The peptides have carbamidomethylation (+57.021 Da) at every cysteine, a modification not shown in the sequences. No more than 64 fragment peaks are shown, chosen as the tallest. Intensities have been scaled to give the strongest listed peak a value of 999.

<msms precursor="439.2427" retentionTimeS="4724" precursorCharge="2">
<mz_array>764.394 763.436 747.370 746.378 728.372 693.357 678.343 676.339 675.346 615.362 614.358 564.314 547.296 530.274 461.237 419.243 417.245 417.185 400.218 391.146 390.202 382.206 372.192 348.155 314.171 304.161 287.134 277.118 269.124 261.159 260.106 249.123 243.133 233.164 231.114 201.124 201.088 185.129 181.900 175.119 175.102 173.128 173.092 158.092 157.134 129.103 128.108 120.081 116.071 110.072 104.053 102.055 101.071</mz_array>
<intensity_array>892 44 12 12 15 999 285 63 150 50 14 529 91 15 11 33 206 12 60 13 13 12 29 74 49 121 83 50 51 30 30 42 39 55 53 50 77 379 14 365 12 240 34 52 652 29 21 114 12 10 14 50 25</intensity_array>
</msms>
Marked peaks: no assignments
Leading candidate: unassigned
Measured neutral mass: 876.471 Da

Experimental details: The enzyme used for digestion was trypsin. MS/MS acquired on Q Exactive.